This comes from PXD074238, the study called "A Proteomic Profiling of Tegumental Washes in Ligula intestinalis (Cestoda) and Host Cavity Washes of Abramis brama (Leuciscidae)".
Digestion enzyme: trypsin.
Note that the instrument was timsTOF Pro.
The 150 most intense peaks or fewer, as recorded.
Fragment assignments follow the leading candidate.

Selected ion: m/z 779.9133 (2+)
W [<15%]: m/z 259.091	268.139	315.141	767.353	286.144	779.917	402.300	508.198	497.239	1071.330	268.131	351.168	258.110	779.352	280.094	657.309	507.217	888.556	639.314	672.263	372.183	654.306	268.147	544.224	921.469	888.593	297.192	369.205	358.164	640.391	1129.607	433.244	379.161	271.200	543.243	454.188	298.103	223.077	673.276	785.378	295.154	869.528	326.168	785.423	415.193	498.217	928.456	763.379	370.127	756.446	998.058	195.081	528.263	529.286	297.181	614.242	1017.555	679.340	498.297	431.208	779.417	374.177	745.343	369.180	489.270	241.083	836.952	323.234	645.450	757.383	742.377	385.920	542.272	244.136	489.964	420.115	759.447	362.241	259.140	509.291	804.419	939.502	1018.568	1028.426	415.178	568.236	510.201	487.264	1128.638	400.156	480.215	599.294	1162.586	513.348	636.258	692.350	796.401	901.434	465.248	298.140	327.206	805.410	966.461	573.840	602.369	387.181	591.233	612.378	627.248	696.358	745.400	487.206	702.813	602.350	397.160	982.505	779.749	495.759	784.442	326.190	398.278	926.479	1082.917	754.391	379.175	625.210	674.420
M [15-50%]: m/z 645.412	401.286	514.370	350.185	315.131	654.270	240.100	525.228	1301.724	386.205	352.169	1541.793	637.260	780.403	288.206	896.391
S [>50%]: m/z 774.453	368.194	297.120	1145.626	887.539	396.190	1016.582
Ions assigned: b2-H2O 240.100, b2-NH3 241.083, b2 258.110, internal QEG-H2O 297.120, internal QEG 315.131, b3-NH3 370.127, b5-H2O 525.228, b5 543.243, y5 645.412, b6-H2O 654.270, y6-H2O 756.446, b7-H2O 767.353, y6 774.453, parent^2 779.917, b7 785.378, y7-H2O 869.528, y7 887.539, b8-H2O 896.391, y8 1016.582, y11 1301.724
Leading candidate: [+42.0106]-SQEGVELEKSVRR (outside chance)